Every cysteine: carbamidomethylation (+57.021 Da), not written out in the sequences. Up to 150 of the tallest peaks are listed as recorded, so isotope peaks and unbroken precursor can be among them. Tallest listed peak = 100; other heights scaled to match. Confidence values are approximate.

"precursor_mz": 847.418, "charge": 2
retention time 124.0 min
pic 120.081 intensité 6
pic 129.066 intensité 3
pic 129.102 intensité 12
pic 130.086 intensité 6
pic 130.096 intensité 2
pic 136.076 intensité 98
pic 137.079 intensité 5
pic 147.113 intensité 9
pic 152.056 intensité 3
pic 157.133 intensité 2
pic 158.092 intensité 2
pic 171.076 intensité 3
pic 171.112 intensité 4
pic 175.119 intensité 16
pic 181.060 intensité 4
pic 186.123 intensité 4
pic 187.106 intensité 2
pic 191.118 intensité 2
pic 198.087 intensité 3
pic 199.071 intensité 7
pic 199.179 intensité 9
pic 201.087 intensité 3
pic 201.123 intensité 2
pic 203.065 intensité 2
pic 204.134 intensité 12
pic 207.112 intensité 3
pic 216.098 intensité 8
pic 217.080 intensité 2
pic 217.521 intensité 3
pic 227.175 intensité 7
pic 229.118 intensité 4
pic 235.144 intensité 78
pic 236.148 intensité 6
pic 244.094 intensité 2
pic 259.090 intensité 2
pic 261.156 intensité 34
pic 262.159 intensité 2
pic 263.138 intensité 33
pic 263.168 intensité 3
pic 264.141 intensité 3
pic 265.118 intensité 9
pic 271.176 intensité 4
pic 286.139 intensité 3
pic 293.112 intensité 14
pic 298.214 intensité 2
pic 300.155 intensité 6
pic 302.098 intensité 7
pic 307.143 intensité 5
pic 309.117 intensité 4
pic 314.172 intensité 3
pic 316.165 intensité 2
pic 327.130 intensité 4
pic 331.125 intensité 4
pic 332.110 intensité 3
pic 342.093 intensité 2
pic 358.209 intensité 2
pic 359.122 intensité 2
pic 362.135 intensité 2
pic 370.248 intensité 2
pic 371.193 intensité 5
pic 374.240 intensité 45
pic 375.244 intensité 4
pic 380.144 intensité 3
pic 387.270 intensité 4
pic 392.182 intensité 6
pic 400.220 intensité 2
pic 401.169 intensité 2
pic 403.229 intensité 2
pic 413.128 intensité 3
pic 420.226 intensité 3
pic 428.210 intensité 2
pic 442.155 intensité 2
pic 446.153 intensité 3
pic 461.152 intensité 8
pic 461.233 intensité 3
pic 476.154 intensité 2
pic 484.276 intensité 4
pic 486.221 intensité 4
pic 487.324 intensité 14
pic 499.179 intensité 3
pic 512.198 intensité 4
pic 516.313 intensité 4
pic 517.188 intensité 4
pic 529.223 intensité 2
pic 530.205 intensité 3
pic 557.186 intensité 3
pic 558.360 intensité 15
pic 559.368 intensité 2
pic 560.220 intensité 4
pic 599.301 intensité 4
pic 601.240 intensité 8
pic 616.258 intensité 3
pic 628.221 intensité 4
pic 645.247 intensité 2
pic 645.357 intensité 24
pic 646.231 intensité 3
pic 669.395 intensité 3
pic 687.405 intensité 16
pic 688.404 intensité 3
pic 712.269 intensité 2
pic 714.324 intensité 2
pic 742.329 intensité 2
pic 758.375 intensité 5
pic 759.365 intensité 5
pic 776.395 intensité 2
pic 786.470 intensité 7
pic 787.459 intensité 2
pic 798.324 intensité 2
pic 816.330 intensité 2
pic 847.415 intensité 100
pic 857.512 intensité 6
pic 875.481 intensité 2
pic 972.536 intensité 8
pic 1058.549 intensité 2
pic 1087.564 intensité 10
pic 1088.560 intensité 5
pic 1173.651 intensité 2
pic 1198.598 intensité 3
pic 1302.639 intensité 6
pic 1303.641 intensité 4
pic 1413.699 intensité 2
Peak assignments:
- y1, 147.113
- y2, 204.134
- y3, 261.156
- y4, 374.240
- y5, 487.324
- y6, 558.360
- y7, 687.405
- y8, 786.470
- y9, 857.512
- y10, 972.536
- y11, 1087.564
- b2, 263.138
- b3, 392.182
- y1-H2O, 129.102
- y1-NH3, 130.086
- y2-H2O, 186.123
- y2-NH3, 187.106
- y7-H2O, 669.395
- y12-NH3, 1198.598
- a2, 235.144
- precursor(2+), 847.415
- internal AV, 171.112
- internal SQ-H2O, 198.087
- internal ES-H2O, 199.071
- internal IL-CO, 199.179
- internal EA, 201.087
- internal VE-CO, 201.123
- internal SQ, 216.098
- internal ES, 217.080
- internal IL, 227.175
- internal VE, 229.118
- internal QD, 244.094
- internal YE-CO, 265.118
- internal DAV, 286.139
- internal YE, 293.112
- internal AIL, 298.214
- internal AVE, 300.155
- internal DDA, 302.098
- internal EAI, 314.172
- internal SQD, 331.125
- internal QDD, 359.122
- internal YES-H2O, 362.135
- internal AVEA, 371.193
- internal YES, 380.144
- internal DDAV, 401.169
- internal SQDD, 446.153
- imm. Y, 136.076
- imm. Y M+1, 137.079
- a2 M+1, 236.148
- y3 M+1, 262.159
- b2 M+1, 264.141
- y4 M+1, 375.244
- y6 M+1, 559.368
- y7 M+1, 688.404
- y11 M+1, 1088.560
Likeliest peptide: VYESQDDAVEAILGGK 99%
Modified residues: none
Chemical formula: C73H116N18O28
Theoretical neutral mass: 1692.8206 Da
Share of listed intensity explained: 74%
Source protein: Dihydroxy-acid dehydratase (ilvD, B4F1U3)
Protein positions: 454-469
Residues whose order the peaks leave open: V1-Y2, S4-Q5

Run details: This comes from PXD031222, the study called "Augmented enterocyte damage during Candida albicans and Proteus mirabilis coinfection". Species in the dataset: Candida albicans and Proteus mirabilis HI4320. The sample: strain: HI4320; medium: KBM cell culture medium; treatment: none (unconditioned medium); time: 5 h. Proteins were digested with trypsin. The mass spectrometer was Q Exactive HF.